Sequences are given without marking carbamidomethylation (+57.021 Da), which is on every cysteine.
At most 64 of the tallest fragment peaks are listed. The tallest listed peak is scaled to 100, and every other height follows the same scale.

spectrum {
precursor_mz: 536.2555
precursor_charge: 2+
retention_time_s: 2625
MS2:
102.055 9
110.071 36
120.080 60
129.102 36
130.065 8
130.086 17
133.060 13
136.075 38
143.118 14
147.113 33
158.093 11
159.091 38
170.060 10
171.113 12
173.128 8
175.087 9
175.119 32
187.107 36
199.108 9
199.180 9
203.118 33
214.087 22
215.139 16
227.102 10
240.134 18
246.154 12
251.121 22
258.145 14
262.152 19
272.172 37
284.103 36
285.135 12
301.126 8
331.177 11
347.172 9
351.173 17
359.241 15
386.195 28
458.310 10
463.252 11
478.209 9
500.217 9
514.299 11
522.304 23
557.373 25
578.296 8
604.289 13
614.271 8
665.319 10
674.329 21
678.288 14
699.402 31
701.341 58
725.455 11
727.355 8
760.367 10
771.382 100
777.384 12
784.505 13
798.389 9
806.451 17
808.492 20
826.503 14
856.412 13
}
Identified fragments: 175.119: y1 +R; 272.172: y2 +P; 514.299: y4 +LE; 674.329: y5 +C; 771.382: y6 +P; 386.195: y6^2+; 301.126: b2 +WN; 158.093: y1-NH3; 284.103: b2-NH3; 500.217: int(PCLE); 102.055: immonium E; 159.091: immonium W
Leading candidate: WNPCLEPR (0.99)
Modified residues: only the fixed ones
Formula: C47H70N14O13S
Explained intensity: 27%
Protein match: Biotinidase (BTD, A0A6J2C6A5)
Position in protein: 129-136
Precursor neutral mass: 1070.496 Da

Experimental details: Organism(s): Zalophus californianus. Recorded for this sample: material: cerebrospinal fluid; setting: stranded animals in rehabilitation, collected post-mortem. The proteins underwent trypsin digestion. Data acquired on Orbitrap Fusion Lumos.